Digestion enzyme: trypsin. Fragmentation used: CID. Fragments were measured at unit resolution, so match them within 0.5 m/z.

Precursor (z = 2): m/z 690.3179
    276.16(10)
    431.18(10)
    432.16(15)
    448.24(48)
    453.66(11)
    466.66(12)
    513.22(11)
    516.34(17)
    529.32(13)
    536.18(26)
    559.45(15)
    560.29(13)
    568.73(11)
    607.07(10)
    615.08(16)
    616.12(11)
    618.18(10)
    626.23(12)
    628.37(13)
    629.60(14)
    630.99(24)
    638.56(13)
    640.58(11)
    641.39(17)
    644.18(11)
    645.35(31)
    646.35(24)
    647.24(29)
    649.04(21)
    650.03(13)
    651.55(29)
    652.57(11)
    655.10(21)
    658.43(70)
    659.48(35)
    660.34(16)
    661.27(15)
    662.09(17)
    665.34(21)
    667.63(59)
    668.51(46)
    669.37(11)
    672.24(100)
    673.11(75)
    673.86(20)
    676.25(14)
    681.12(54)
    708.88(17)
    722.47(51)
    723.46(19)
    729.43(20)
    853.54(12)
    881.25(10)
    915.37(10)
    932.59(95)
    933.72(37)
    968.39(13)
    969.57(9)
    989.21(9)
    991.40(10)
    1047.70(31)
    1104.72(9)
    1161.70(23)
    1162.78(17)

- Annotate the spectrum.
  276.16 → y2 +TR
651.55 → y5 +DM(+15.99)L
722.47 → y6 +A
932.59 → y8 +PI
1047.70 → y9 +D
1161.70 → y10 +N
655.10 → y11(2+) +M(+15.99)
448.24 → b4
658.43 → b6 +PI
729.43 → b7 +A
991.40 → b9 +DM(+15.99)
1104.72 → b10 +L
431.18 → b4-NH3
641.39 → b6-NH3
681.12 → precursor-H2O(2+)
652.57 → y5 13C
659.48 → b6 13C
723.46 → y6 13C
933.72 → y8 13C
1162.78 → y10 13C

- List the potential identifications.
  AM(+15.99)NDPIADM(+15.99)LTR
Certainty: 99%